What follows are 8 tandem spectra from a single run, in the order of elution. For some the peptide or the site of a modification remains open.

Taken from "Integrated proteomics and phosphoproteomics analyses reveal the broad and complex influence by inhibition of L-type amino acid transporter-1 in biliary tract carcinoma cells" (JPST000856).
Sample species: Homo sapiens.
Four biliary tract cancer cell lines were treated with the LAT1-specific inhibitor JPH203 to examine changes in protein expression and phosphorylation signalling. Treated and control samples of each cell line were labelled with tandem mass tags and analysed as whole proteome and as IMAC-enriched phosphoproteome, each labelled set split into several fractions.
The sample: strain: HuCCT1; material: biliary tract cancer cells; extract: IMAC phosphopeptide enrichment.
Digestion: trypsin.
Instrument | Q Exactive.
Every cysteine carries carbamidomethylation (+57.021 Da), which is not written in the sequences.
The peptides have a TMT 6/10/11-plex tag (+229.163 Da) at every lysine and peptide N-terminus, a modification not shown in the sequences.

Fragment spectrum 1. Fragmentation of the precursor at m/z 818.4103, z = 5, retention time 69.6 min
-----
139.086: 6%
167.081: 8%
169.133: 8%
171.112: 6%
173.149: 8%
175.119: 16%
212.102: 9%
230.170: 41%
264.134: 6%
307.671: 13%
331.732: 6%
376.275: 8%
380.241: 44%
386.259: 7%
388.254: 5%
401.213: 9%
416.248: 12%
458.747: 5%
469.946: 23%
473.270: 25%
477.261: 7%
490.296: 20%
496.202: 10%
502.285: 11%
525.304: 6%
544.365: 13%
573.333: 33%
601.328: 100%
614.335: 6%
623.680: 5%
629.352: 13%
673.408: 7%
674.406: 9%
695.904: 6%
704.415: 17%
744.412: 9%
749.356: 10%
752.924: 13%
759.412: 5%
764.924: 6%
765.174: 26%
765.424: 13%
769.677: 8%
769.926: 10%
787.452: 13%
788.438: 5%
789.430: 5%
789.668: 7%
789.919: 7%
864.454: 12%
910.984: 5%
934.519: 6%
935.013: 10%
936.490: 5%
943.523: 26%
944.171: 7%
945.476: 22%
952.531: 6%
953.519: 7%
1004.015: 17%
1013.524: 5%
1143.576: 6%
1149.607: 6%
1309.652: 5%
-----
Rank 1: WGQPPS[Phospho]PTPVPRPPDADPNTPS[Phospho]PKPLEGRPER (0.70); WGQPPSPT[Phospho]PVPRPPDADPNTPS[Phospho]PKPLEGRPER (0.20)
Observed mass: 4087.015 Da
Identified fragments for the leading candidate: 175.119 is y1 | 212.102 is PN internal | 230.170 is tag ion | 307.671 is y5 2+ | 388.254 is a1 | 401.213 is y3 | 416.248 is b1 | 469.946 is y10 3+ | 473.270 is b2 | 477.261 is y8 2+ | 496.202 is PPDAD internal | 573.333 is a3 | 601.328 is b3 | 614.335 is y5 | 695.904 is y10-NH3 2+ | 704.415 is y10 2+ | 787.452 is y12-H3PO4 2+ | 864.454 is b6-H3PO4 | 910.984 is b15-H3PO4 2+ | 936.490 is y8-NH3 | 943.523 is y15-H3PO4 2+ | 953.519 is y8 | 1004.015 is b17-H3PO4 2+ | 1309.652 is y21-NH3 2+

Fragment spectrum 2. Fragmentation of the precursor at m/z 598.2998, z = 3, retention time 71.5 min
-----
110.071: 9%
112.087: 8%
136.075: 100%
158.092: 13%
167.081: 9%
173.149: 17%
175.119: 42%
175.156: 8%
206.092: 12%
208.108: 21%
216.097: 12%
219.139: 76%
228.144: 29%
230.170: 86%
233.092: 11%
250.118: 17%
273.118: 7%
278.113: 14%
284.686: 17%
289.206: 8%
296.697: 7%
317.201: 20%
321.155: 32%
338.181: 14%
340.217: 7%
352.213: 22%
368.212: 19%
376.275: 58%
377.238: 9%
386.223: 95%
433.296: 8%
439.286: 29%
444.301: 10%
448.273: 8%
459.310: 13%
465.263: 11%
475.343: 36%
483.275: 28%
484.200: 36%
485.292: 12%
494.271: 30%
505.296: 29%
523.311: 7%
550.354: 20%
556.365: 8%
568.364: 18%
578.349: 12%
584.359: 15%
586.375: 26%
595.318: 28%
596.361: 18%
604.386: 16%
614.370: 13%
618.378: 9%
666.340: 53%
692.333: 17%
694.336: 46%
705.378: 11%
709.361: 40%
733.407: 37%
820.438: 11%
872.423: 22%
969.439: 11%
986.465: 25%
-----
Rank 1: SS[Phospho]PLLNYNTGVYR (0.99)
Theoretical neutral mass: 1791.8760 Da
Mass error: +0.9 ppm
Share of listed intensity explained: 54%
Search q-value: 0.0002
Observed mass: 1791.878 Da
Identified fragments: 112.087 is immonium R-NH3 | 136.075 is immonium Y | 158.092 is y1-NH3 | 175.119 is y1 | 216.097 is NT internal | 230.170 is tag ion | 250.118 is NY-CO internal | 273.118 is NTG internal | 278.113 is NY internal | 289.206 is a1 | 317.201 is b1 | 321.155 is y2-NH3 | 338.181 is y2 | 386.223 is b2-H3PO4 | 483.275 is b3-H3PO4 | 484.200 is b2 | 494.271 is y4 | 595.318 is y5 | 596.361 is b4-H3PO4 | 666.340 is a4 | 692.333 is y6-NH3 | 694.336 is b4 | 709.361 is y6 | 872.423 is y7 | 969.439 is y8-NH3 | 986.465 is y8

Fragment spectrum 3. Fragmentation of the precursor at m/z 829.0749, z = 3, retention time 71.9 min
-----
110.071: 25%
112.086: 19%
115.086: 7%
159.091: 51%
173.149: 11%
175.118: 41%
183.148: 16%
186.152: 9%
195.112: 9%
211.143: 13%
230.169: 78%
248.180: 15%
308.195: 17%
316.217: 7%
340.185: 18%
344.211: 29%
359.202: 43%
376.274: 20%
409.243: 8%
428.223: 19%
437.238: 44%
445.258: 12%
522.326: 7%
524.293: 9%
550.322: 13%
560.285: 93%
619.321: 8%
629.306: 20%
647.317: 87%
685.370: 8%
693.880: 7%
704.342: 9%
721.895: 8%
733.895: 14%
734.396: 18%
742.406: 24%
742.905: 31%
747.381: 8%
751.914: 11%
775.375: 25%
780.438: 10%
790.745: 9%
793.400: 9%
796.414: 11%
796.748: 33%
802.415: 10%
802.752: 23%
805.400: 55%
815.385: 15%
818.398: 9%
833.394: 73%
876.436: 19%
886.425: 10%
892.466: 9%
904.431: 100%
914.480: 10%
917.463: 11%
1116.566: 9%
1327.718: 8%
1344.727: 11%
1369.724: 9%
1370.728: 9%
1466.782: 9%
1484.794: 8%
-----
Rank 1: NTDSWAPPLEIVNHRS[Phospho]PSR (0.98)
Theoretical neutral mass: 2484.2114 Da
Mass error: -3.4 ppm
Share of listed intensity explained: 74%
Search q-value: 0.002
Observed mass: 2484.203 Da
Identified fragments: 110.071 is immonium H | 112.086 is immonium R-NH3 | 159.091 is immonium W | 175.118 is y1 | 183.148 is PL-CO internal | 195.112 is PP internal | 211.143 is PL internal | 230.169 is tag ion | 308.195 is PPL internal | 316.217 is a1 | 340.185 is PLE internal | 344.211 is b1 | 359.202 is y3 | 428.223 is y4-H3PO4 | 437.238 is PPLE internal | 445.258 is b2 | 524.293 is y9-H3PO4 2+ | 550.322 is PPLEI internal | 560.285 is b3 | 619.321 is a4 | 629.306 is b4-H2O | 647.317 is b4 | 693.880 is y12-H3PO4 2+ | 742.406 is y13-H3PO4 2+ | 742.905 is y13-H3PO4 2+ isotope | 796.414 is p-H3PO4 3+ | 805.400 is a5 | 815.385 is b5-H2O | 818.398 is y14-NH3 2+ | 833.394 is b5 | 876.436 is a6 | 886.425 is b6-H2O | 904.431 is b6 | 914.480 is y16-H3PO4 2+

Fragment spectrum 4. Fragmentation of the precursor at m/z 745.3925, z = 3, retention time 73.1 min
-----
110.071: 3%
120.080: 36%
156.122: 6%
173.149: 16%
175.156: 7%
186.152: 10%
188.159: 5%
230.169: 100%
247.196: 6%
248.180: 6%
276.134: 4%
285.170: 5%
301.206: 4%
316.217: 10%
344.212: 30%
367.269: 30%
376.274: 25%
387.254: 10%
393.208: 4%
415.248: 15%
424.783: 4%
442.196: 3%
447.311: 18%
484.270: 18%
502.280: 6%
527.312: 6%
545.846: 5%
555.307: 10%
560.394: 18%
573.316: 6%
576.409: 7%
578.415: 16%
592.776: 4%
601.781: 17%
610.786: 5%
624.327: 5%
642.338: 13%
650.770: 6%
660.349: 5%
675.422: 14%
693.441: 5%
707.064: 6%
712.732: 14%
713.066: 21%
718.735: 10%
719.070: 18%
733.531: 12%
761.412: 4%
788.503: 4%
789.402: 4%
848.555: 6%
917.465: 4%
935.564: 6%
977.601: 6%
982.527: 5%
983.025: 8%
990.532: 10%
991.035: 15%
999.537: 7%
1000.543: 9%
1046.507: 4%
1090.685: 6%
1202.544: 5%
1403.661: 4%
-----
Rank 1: NASAS[Phospho]FQELEDKK (0.98)
Theoretical neutral mass: 2233.1600 Da
Mass error: -1.9 ppm
Share of listed intensity explained: 56%
Observed mass: 2233.156 Da
Identified fragments: 120.080 is immonium F | 230.169 is tag ion | 316.217 is a1 | 344.212 is b1 | 367.269 is y2 2+ | 376.274 is y1 | 387.254 is a2 | 415.248 is b2 | 424.783 is y3 2+ | 484.270 is b3-H2O | 502.280 is b3 | 545.846 is y5 2+ | 555.307 is b4-H2O | 573.316 is b4 | 642.338 is b5-H3PO4 | 712.732 is p-H3PO4 3+ | 713.066 is p-H3PO4 3+ isotope | 733.531 is y2 | 789.402 is b6-H3PO4 | 848.555 is y3 | 917.465 is b7-H3PO4 | 977.601 is y4 | 1046.507 is b8-H3PO4 | 1090.685 is y5 | 1403.661 is b11-H3PO4

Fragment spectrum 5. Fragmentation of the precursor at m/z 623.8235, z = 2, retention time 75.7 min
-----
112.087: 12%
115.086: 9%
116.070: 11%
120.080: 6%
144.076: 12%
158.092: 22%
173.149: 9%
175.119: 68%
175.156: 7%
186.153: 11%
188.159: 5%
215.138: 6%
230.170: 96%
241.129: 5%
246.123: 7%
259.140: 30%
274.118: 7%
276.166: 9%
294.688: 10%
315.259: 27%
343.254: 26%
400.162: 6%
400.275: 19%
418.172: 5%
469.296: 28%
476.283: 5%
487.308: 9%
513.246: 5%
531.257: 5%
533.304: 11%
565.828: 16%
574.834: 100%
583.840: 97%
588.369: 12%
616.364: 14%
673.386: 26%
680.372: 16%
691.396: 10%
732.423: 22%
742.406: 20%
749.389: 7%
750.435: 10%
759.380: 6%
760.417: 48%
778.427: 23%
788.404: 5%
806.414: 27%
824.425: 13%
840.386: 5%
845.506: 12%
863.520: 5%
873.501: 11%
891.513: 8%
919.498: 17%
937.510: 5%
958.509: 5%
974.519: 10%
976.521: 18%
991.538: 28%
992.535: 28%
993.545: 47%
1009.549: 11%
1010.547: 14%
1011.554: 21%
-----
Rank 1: LGS[Phospho]FGSITR (0.99)
Theoretical neutral mass: 1245.6321 Da
Mass error: +0.2 ppm
Share of listed intensity explained: 51%
Observed mass: 1245.632 Da
Identified fragments: 112.087 is immonium R-NH3 | 120.080 is immonium F | 158.092 is y1-NH3 | 175.119 is y1 | 215.138 is IT internal | 230.170 is tag ion | 259.140 is y2-NH3 | 276.166 is y2 | 315.259 is a1 | 343.254 is b1 | 400.275 is b2 | 469.296 is b3-H3PO4 | 476.283 is y4 | 533.304 is y5 | 574.834 is p-H3PO4 2+ | 616.364 is b4-H3PO4 | 673.386 is b5-H3PO4 | 680.372 is y6 | 749.389 is y7-H3PO4 | 760.417 is b6-H3PO4 | 806.414 is y8-H3PO4 | 840.386 is b6-H2O | 873.501 is b7-H3PO4

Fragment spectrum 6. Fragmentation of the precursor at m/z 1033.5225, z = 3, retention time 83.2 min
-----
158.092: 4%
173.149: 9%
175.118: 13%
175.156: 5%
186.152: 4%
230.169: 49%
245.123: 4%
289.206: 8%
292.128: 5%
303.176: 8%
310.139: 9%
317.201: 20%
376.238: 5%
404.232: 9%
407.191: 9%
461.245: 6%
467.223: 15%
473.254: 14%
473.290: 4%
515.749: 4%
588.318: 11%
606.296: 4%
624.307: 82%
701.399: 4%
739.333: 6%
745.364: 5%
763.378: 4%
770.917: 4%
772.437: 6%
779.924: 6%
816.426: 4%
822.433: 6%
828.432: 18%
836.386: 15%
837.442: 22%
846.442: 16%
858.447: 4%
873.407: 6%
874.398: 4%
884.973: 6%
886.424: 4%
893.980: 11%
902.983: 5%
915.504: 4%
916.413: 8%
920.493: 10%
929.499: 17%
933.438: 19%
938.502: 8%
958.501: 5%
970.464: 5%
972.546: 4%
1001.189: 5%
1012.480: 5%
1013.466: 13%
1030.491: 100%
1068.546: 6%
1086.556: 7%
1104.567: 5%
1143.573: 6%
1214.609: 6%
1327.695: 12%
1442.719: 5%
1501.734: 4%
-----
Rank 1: SSS[Phospho]TGNLLDKDDLAIPPPDYGAASR (0.75); SSST[Phospho]GNLLDKDDLAIPPPDYGAASR (0.20)
Observed mass: 3097.546 Da
Identified fragments for the leading candidate: 158.092 is y1-NH3 | 175.118 is y1 | 230.169 is tag ion | 245.123 is y2-NH3 | 289.206 is a1 | 292.128 is YGA internal | 310.139 is PPD internal | 317.201 is b1 | 376.238 is a2 | 404.232 is b2 | 407.191 is PPPD internal | 461.245 is y5 | 467.223 is y9 2+ | 473.254 is b3-H3PO4 | 473.290 is DK internal | 515.749 is y10 2+ | 588.318 is DKD internal | 606.296 is y6-H2O | 624.307 is y6 | 701.399 is LDKD internal | 739.333 is y7 | 745.364 is b6-H3PO4 | 779.924 is b11-H3PO4 2+ | 836.386 is y8 | 837.442 is b12-H3PO4 2+ | 858.447 is b7-H3PO4 | 886.424 is b12 2+ | 893.980 is b13-H3PO4 2+ | 916.413 is y9-NH3 | 929.499 is b14-H3PO4 2+ | 933.438 is y9 | 1012.480 is y10-H2O | 1013.466 is y10-NH3 | 1030.491 is y10 | 1086.556 is b9-H3PO4 | 1143.573 is y11 | 1214.609 is y12 | 1327.695 is y13 | 1442.719 is y14

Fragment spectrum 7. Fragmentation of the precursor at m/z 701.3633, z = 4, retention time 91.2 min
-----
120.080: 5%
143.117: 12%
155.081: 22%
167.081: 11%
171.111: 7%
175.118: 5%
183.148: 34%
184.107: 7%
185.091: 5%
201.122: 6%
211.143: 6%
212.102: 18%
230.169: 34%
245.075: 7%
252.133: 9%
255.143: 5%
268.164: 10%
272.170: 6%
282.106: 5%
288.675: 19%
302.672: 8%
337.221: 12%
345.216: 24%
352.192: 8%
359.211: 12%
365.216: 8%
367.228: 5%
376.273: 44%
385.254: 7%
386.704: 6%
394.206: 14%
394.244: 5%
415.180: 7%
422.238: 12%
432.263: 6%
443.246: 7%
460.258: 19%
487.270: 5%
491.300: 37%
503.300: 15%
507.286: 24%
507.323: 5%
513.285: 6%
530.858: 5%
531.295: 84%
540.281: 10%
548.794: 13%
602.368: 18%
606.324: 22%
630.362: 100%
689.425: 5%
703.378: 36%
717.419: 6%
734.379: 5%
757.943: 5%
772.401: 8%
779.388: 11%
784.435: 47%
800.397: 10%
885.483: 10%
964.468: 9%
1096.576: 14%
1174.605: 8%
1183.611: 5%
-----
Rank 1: ETAVPGPLGIEDISPNLS[Phospho]PDDK (0.99)
Theoretical neutral mass: 2801.4142 Da
Mass error: +3.5 ppm
Share of listed intensity explained: 76%
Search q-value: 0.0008
Observed mass: 2801.424 Da
Identified fragments: 143.117 is AV-CO internal | 155.081 is PG internal | 167.081 is SP-H2O internal | 171.111 is AV internal | 183.148 is PL-CO internal | 184.107 is PN-CO internal | 185.091 is SP internal | 201.122 is IS internal | 211.143 is PL internal | 212.102 is PN internal | 230.169 is tag ion | 245.075 is ED internal | 252.133 is PGP internal | 268.164 is AVP internal | 352.192 is y4 2+ | 359.211 is b1 | 365.216 is PGPL internal | 376.273 is y1 | 386.704 is y5-H3PO4 2+ | 415.180 is GIED internal | 422.238 is PGPLG internal | 432.263 is a2 | 443.246 is y6-H3PO4 2+ | 460.258 is b2 | 491.300 is y2 | 503.300 is a3 | 513.285 is b3-H2O | 531.295 is b3 | 548.794 is y8-H3PO4 2+ | 602.368 is a4 | 606.324 is y3 | 630.362 is b4 | 703.378 is y4 | 772.401 is y5-H3PO4 | 784.435 is b6 | 885.483 is y6-H3PO4 | 1096.576 is y8-H3PO4 | 1183.611 is y9-H3PO4

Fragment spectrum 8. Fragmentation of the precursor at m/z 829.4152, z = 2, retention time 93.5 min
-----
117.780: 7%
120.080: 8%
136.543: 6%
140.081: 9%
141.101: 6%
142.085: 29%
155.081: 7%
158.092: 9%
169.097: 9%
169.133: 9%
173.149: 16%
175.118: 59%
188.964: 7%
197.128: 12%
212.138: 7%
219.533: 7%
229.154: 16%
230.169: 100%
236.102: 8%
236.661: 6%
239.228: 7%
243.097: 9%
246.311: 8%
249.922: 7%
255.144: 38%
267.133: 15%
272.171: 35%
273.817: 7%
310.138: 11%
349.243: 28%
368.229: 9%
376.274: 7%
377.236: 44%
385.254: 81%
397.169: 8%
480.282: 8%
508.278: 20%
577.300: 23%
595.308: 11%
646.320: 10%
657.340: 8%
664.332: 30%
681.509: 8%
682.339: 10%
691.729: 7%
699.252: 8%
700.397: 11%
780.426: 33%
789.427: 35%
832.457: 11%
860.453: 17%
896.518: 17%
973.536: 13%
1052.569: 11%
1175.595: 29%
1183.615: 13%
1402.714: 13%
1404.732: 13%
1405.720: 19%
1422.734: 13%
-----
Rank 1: FMSS[Phospho]PVLSDLPR (0.95)
Theoretical neutral mass: 1656.8149 Da
Mass error: +0.5 ppm
Share of listed intensity explained: 64%
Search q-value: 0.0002
Observed mass: 1656.816 Da
Identified fragments: 120.080 is immonium F | 158.092 is y1-NH3 | 169.133 is PV-CO internal | 175.118 is y1 | 197.128 is PV internal | 230.169 is tag ion | 255.144 is y2-NH3 | 272.171 is y2 | 349.243 is a1 | 368.229 is y3-NH3 | 377.236 is b1 | 385.254 is y3 | 480.282 is a2 | 508.278 is b2 | 577.300 is b3-H2O | 595.308 is b3 | 664.332 is b4-H3PO4 | 700.397 is y6 | 780.426 is p-H3PO4 2+ | 860.453 is b6-H3PO4 | 896.518 is y8 | 973.536 is b7-H3PO4 | 1052.569 is y10-H3PO4 | 1175.595 is b9-H3PO4 | 1183.615 is y11-H3PO4